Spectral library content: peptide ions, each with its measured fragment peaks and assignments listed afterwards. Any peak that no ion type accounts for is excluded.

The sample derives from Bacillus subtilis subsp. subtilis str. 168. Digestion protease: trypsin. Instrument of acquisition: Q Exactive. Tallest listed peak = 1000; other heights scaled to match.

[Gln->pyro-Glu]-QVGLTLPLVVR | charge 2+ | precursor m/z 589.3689
101.072	12 "immonium Q"
143.118	115 "int GL-CO"
171.112	25 "int GL"
175.119	132 "y1"
183.113	41 "a2"
187.145	103 "int LT-CO"
197.129	40 "int LT-H2O"
211.107	32 "b2"
211.144	40 "int LP"
215.139	47 "int LT"
254.150	138 "int GLT-H2O"
268.130	13 "b3"
272.161	82 "int GLT"
274.187	41 "y2"
310.214	44 "int PLV"
353.219	164 "a4"
381.213	65 "b4"
464.252	316 "b5-H2O"
482.264	173 "b5"
486.342	29 "y4"
566.370	21 "y5-NH3"
577.331	21 "b6-H2O"
583.393	1000 "y5"
696.478	288 "y6"
797.525	551 "y7"
Chance of being right: 99%

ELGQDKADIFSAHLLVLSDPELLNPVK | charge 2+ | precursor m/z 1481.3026
129.102	60 "y1-H2O"
130.087	20 "y1-NH3"
147.113	81 "y1"
169.133	52 "int PV-CO"
186.087	31 "int GQ"
197.129	58 "int PV"
201.122	11 "int LS"
212.103	28 "int NP"
215.140	17 "a2"
227.103	30 "int PE"
243.135	11 "b2"
246.182	28 "y2"
299.171	18 "int LGQ"
301.114	25 "int GQD"
311.171	32 "int NPV"
325.222	14 "y3-H2O"
340.186	56 "int PEL"
343.234	327 "y3"
410.206	13 "b4-H2O"
439.262	18 "y4-H2O"
440.249	69 "y4-NH3"
453.271	18 "int PELL"
457.278	237 "y4"
525.231	23 "b5-H2O"
543.245	21 "b5"
567.315	55 "int PELLN"
570.362	74 "y5"
671.335	16 "b6"
683.445	52 "y6"
724.363	32 "b7-H2O"
742.367	52 "b7"
839.387	28 "b8-H2O"
857.398	134 "b8"
892.508	29 "y8-NH3"
909.541	1000 "y8"
942.483	17 "a9"
953.476	15 "b9-NH3"
970.480	57 "b9"
1024.565	68 "y9"
1027.036	15 "b19(2+)"
1111.590	112 "y10"
1117.545	27 "b10"
1140.082	16 "b21(2+)"
1204.575	15 "b11"
1210.179	26 "y22(2+)"
1224.681	177 "y11"
1257.603	22 "b12-H2O"
1275.626	37 "b12"
1301.668	22 "b24-NH3(2+)"
1323.742	90 "y12"
1394.657	18 "b13-H2O"
1412.659	76 "b13"
1436.840	53 "y13"
1525.749	75 "b14"
1549.893	38 "y14"
1638.832	55 "b15"
1687.007	50 "y15"
1719.878	17 "b16-H2O"
1720.916	26 "b16-NH3"
1737.943	63 "b16"
1757.991	35 "y16"
1845.039	40 "y17"
1938.021	18 "b18"
1992.093	47 "y18"
2035.014	37 "b19-H2O"
2053.048	199 "b19"
2105.165	16 "y19"
2619.345	61 "b24"
Chance of being right: 99%

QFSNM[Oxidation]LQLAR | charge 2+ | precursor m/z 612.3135
101.072	264 "a1"
104.054	77 "immonium M"
120.082	417 "immonium F"
158.094	105 "y1-NH3"
175.120	1000 "y1"
246.157	624 "y2"
248.140	661 "a2"
359.242	655 "y3"
487.302	676 "y4"
600.392	585 "y5"
603.313	689 "precursor-H2O(2+)"
607.222	256 "b5-NH3"
683.426	143 "y6-CH4SO"
747.419	144 "y6"
884.502	856 "y8-CH4SO"
948.497	381 "y8"
Chance of being right: 99%